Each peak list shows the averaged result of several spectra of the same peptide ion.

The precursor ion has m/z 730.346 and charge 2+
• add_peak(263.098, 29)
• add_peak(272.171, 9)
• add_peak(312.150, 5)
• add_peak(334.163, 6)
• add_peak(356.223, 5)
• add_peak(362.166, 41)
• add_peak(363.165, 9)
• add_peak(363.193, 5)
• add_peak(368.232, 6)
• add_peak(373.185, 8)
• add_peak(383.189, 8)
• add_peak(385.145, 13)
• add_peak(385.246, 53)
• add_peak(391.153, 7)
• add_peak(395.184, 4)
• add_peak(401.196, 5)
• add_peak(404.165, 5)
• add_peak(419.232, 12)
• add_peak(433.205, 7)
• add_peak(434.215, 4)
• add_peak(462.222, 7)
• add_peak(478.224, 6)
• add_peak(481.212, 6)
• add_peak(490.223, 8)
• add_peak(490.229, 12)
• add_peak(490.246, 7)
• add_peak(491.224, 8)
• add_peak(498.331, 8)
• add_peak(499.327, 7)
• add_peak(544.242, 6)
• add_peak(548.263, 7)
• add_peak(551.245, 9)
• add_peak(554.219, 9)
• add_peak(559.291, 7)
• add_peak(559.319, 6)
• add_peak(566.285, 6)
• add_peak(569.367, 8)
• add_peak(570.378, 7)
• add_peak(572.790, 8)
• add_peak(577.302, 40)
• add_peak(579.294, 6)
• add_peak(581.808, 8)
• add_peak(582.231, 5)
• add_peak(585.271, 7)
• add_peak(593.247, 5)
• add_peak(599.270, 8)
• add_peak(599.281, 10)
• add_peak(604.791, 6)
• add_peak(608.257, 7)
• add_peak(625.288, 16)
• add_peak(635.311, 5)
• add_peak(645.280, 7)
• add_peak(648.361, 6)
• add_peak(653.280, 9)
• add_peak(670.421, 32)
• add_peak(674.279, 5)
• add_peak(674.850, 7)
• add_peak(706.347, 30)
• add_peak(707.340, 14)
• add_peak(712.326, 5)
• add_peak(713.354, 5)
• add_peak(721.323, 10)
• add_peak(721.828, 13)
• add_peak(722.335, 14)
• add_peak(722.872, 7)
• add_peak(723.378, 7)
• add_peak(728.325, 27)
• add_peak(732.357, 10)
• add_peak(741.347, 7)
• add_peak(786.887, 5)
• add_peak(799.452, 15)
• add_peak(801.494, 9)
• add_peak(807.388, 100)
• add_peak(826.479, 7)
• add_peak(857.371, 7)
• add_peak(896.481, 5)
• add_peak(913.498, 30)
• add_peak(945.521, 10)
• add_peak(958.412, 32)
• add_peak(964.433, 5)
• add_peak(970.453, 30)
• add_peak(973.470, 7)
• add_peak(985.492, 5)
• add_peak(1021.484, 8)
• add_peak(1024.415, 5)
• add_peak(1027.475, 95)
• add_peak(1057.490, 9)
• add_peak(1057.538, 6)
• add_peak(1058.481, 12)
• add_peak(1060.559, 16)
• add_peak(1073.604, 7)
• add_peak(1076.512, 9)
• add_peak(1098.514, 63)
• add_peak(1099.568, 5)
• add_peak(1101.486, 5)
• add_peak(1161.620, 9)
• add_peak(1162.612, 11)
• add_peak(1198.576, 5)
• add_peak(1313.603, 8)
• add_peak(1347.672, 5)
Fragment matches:
  807.388 y7
  1027.475 y9
  1098.514 y10
  362.166 b3
  577.302 y5
  970.453 y8
  706.347 y6
  263.098 b2
  625.288 a6
  707.340 y6 isotope
  722.335 prec-NH3++ isotope
  721.828 prec-NH3++
  490.229 b5
  419.232 y3
  721.323 prec-H2O++
  599.281 y11++
  653.280 b6
  363.165 b3 isotope
  272.171 y2
  433.205 b4
  462.222 a5
  559.291 y5-H2O
  334.163 a3
  395.184 y7-H2O++
Proposed peptide: FDVAGYTEGTFPR [very strong, 99%]
Modifications: none; Chemical formula: C67H94N16O21; Calculated mass: 1458.6779 Da; Explained intensity: 46%; Cleavages seen: 9 of 12; Residues whose order the peaks leave open: F1-D2, G9-T10, P12-R13

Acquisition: Sample from Zea mays. Fragmentation was done with CID.